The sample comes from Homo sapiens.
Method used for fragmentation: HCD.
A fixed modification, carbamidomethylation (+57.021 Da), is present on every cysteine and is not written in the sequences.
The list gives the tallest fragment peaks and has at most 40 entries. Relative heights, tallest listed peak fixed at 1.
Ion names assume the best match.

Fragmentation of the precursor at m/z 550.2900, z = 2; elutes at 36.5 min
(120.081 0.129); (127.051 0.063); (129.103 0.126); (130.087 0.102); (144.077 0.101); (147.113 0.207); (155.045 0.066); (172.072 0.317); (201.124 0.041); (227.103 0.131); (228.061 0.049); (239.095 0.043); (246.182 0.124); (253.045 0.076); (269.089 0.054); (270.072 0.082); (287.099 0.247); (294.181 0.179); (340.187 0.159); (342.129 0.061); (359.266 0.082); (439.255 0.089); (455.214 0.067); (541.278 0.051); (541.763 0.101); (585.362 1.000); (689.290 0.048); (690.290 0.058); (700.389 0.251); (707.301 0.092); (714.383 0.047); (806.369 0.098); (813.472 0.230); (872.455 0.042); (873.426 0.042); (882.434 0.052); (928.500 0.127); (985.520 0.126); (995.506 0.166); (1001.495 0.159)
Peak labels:
147.113 y1
246.182 y2
359.266 y3
585.362 y5
700.389 y6
813.472 y7
928.500 y8
985.520 y9
172.072 b2
287.099 b3
129.103 y1-H2O
130.087 y1-NH3
155.045 b2-NH3
269.089 b3-H2O
270.072 b3-NH3
144.077 a2
541.278 p-H2O++
227.103 int. PE
340.187 int. PEI
342.129 int. DPE
439.255 int. PEIV
455.214 int. LDPE
Candidate: NGDLDPEIVK
Estimated confidence: highly likely, 90%
Mods: none
Monoisotopic mass: 1098.5557 Da
Precursor mass error: +8.9 ppm
Cleavages seen: 8 of 9
Protein: Cyclin-dependent kinase 5 (CDK5, Q00535)
Protein's organism: Homo sapiens